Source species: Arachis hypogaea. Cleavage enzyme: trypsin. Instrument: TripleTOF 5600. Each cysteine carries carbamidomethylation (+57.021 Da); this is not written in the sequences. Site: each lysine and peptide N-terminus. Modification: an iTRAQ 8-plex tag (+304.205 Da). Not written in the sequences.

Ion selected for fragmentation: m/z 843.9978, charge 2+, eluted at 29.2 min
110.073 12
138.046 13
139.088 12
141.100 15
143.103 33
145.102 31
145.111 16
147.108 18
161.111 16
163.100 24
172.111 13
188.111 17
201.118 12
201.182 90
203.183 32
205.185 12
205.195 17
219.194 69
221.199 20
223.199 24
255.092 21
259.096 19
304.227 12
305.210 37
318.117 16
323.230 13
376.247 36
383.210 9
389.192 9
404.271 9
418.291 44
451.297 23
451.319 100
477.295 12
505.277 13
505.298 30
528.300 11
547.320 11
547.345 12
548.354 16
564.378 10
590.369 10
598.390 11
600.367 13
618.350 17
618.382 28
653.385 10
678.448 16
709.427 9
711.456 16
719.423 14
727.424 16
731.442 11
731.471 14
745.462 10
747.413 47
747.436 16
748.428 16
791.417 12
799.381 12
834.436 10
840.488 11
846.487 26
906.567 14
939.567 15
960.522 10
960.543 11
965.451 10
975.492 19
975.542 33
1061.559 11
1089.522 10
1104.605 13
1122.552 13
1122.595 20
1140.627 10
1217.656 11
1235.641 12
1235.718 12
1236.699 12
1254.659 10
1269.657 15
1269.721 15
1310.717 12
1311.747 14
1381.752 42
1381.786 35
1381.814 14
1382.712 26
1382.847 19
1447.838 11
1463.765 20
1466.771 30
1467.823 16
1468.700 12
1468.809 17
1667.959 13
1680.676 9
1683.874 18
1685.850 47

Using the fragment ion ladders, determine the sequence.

At charge 2+, a precursor m/z of 843.9978 gives a neutral mass of 1685.981 Da.

y ladder (C-terminus first), start = water + proton (19.018):
y1 451.319: +432.301 = K(+304.21)
y2 598.390: +147.071 = F
y3 727.424: +129.034 = E
y? 1140.627: +413.203 = a stretch of undetermined residues
y? 1269.657: +129.030 = E
Whole peptide (MH+) minus the last y ion: 417.33 = L/I with the terminal +304.21

b ions, from the N-terminus, starting at a proton (1.007):
b1 418.291: +417.284 = L/I with the terminal +304.21
b2 547.345: +129.054 = E
b3 618.382: +71.037 = A
b4 731.471: +113.089 = L/I
b6 960.522: +229.051 = a gap that fits D + N (order open)
Subtract the last b ion from the whole peptide (MH+, less water): 708.46 = a stretch of undetermined residues

The steps fix LEAL{229.051}EFK, where a mass stands for residues that they leave open. Mass does not tell L from I, so L stands for either.

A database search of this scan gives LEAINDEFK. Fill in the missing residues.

Gap 229.051 -> ND (229.070)
The peptide's calculated mass is 1685.945 Da.

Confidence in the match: firm, 99%
Ion assignments: {"451.32": "y_1+", "418.29": "b_1+", "618.38": "b_3+", "1122.60": "y_7-H2O+", "727.42": "y_3+", "1269.66": "y_8+", "731.47": "b_4+", "600.37": "b_3-H2O+", "547.35": "b_2+", "598.39": "y_2+", "960.52": "b_6+", "1140.63": "y_7+", "709.43": "y_3-H2O+"}